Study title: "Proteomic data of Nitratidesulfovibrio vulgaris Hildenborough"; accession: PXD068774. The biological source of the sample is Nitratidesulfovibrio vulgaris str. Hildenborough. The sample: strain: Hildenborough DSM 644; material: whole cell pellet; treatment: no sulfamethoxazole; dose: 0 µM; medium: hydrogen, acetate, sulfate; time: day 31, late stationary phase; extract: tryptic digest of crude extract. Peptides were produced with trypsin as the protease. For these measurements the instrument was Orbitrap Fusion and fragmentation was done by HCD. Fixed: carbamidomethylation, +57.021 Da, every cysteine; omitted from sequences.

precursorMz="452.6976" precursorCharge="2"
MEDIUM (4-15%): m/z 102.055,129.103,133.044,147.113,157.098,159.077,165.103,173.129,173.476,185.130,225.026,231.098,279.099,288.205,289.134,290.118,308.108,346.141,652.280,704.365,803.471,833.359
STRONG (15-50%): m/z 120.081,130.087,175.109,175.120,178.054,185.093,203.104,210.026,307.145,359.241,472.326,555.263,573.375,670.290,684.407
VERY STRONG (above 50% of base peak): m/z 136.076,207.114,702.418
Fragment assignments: 147.113 is y1, 307.145 is y2, 555.263 is y4, 670.290 is y5, 833.359 is y6, 129.103 is y1-H2O, 130.087 is y1-NH3, 289.134 is y2-H2O, 290.118 is y2-NH3, 652.280 is y5-H2O, 207.114 is a2, 279.099 is internal YD, 308.108 is internal FC, 120.081 is imm. F, 133.044 is imm. C(cam), 136.076 is imm. Y
Top candidate: AYDTFCK 0.99
Mods: only the fixed ones
Precursor error: +1.1 ppm
Cleavages seen: 5 of 6
Protein: DNA-binding protein HU (hup-4, Q725K7)
Protein's organism: Nitratidesulfovibrio vulgaris
Precursor neutral mass: 903.381 Da
Residues the ladder does not order: T4-F5